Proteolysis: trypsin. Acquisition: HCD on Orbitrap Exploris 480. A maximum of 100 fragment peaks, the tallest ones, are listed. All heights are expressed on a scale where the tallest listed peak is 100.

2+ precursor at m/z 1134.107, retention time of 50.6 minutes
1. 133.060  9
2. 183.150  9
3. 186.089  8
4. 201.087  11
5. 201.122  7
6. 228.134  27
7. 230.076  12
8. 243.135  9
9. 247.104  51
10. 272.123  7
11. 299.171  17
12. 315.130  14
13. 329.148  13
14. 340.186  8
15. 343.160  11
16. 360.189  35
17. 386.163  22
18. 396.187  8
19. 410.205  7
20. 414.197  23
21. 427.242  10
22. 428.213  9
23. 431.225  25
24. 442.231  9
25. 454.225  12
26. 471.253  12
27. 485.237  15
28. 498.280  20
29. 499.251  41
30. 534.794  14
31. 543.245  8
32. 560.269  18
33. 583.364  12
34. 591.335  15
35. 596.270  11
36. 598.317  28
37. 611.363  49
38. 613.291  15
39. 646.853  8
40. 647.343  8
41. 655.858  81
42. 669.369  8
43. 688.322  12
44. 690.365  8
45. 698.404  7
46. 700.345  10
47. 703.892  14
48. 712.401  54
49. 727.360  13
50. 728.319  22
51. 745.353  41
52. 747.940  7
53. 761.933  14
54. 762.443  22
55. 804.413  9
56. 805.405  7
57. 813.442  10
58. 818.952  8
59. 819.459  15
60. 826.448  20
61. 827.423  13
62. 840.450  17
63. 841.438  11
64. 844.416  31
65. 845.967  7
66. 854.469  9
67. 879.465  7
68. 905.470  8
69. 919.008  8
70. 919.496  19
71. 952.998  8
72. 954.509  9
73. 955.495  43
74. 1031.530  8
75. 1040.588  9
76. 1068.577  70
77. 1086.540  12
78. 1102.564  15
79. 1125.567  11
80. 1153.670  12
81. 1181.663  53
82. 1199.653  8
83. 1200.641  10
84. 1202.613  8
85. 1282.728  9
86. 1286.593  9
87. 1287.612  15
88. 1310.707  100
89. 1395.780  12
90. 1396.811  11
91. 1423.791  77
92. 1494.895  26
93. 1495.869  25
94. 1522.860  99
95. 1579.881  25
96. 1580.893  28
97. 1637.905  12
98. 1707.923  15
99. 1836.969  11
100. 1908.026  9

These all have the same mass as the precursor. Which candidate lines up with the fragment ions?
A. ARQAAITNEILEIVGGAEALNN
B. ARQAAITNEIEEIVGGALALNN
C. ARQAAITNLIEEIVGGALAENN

Best fit: A

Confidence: 99%
Annotated peaks: 133.060 -> y(1); 247.104 -> y(2); 360.189 -> y(3); 431.225 -> y(4); 560.269 -> y(5); 688.322 -> y(7); 745.353 -> y(8); 844.416 -> y(9); 1086.540 -> y(11); 427.242 -> b(4); 498.280 -> b(5); 611.363 -> b(6); 712.401 -> b(7); 826.448 -> b(8); 955.495 -> b(9); 1068.577 -> b(10); 1181.663 -> b(11); 591.335 -> b(11)++; 1310.707 -> b(12); 655.858 -> b(12)++; 1423.791 -> b(13); 1522.860 -> b(14); 761.933 -> b(14)++; 1579.881 -> b(15); 818.952 -> b(16)++; 1707.923 -> b(17); 854.469 -> b(17)++; 1836.969 -> b(18); 1908.026 -> b(19); 954.509 -> b(19)++; 230.076 -> y(2)-NH3; 343.160 -> y(3)-NH3; 414.197 -> y(4)-NH3; 543.245 -> y(5)-NH3; 613.291 -> y(6)-H2O; 728.319 -> y(8)-NH3; 646.853 -> b(12)-H2O++; 647.343 -> b(12)-NH3++; 703.892 -> b(13)-NH3++; 845.967 -> b(17)-NH3++; 583.364 -> a(6); 1040.588 -> a(10); 1153.670 -> a(11); 186.089 -> int. GGA; 201.087 -> int. AE; 228.134 -> int. LN; 243.135 -> int. EI; 272.123 -> int. AEA; 299.171 -> int. ALN; 315.130 -> int. GGAE; 329.148 -> int. GAEA; 428.213 -> int. EALN; 819.459 -> b(16)++ iso1; 1580.893 -> b(15) iso1
Probably mixed in: GLLGSQHYTDVDPIFPLENTVANLNIDMVGR (3+, m/z 1133.58): 690.365 -> y(6); 1031.530 -> y(9); 1102.564 -> y(10); 1286.593 -> b(12)